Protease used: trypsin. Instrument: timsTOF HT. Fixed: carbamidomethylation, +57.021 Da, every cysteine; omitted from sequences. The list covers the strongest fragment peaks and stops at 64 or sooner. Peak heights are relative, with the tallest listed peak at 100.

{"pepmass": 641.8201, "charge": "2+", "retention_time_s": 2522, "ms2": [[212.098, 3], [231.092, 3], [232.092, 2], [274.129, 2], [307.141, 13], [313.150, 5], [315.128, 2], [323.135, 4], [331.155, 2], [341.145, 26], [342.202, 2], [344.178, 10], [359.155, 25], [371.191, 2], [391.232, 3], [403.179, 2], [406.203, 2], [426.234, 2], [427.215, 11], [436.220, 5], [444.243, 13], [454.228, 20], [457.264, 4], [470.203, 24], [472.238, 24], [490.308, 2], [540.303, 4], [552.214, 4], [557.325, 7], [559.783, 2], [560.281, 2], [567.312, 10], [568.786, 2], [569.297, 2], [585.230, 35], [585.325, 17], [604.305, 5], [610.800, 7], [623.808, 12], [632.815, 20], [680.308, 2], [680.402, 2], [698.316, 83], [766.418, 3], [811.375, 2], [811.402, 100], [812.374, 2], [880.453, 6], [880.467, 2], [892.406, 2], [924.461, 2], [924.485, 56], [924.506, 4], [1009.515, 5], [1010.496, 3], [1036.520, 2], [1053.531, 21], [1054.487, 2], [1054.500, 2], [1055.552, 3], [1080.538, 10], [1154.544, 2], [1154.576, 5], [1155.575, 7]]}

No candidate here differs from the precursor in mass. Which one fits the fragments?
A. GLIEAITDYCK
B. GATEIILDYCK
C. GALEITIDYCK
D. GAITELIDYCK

It's B: GATEIILDYCK.

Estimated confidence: 0.99
Ion assignments: y2 at 307.141 | y3 at 470.203 | y4 at 585.230 | y5 at 698.316 | y6 at 811.402 | y6^2 at 406.203 | y7 at 924.485 | y8 at 1053.531 | y9 at 1154.576 | b4 at 359.155 | b5 at 472.238 | b6 at 585.325 | y5-18 at 680.308 | y9-18^2 at 568.786 | y10-18^2 at 604.305 | b4-18 at 341.145 | b5-18 at 454.228 | b6-18 at 567.312 | b7-18 at 680.402 | a5 at 444.243 | a6 at 557.325 | p-18^2 at 632.815 | internal ILD at 342.202 | internal TEI at 344.178 | internal TEII at 457.264 | internal LDYC at 552.214 | y9 iso1 at 1155.575